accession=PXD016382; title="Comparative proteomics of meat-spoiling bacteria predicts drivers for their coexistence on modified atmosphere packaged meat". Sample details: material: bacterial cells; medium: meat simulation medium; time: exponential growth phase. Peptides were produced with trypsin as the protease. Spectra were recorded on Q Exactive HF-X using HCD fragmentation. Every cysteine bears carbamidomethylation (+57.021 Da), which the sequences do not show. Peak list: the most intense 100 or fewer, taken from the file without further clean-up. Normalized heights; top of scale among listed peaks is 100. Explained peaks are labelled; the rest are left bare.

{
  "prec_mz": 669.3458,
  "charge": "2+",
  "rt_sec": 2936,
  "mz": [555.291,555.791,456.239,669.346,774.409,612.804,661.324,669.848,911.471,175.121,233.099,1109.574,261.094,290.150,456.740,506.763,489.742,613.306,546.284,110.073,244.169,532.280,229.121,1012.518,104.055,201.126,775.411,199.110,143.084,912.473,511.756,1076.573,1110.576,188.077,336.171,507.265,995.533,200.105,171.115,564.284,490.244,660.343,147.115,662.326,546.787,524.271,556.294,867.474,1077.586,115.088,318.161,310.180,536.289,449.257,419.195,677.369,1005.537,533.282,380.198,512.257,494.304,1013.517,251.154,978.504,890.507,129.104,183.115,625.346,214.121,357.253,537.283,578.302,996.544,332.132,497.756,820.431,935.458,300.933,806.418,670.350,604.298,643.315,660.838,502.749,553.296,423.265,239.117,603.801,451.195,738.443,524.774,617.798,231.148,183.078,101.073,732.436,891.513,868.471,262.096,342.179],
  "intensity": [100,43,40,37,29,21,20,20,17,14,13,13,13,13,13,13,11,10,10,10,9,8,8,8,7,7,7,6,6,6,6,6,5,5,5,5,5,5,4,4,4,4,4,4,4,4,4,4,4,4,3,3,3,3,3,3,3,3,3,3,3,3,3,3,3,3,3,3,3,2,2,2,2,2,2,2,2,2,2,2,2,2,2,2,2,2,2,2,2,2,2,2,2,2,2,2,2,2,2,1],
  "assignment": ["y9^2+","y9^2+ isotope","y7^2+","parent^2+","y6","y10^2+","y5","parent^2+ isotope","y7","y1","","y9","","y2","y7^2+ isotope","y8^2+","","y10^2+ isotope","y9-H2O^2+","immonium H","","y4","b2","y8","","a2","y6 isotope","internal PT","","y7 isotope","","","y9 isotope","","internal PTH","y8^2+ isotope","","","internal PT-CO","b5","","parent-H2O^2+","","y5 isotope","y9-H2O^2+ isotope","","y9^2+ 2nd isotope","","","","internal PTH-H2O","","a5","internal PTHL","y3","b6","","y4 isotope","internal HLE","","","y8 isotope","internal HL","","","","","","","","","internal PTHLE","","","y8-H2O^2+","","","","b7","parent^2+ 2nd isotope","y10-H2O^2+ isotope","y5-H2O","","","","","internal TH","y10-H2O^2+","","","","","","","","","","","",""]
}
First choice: IDPTHLELEDR
Reliability: 0.99
PTMs: none
Formula: C57H92N16O21
Theoretical neutral mass: 1336.6623 Da
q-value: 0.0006
Protein match: Small ribosomal subunit protein uS5 (rpsE, A0A2R7ZUI9)
Protein positions: 4-14
Measured neutral mass: 1336.677 Da
Peptide ends: one end was not made by the enzyme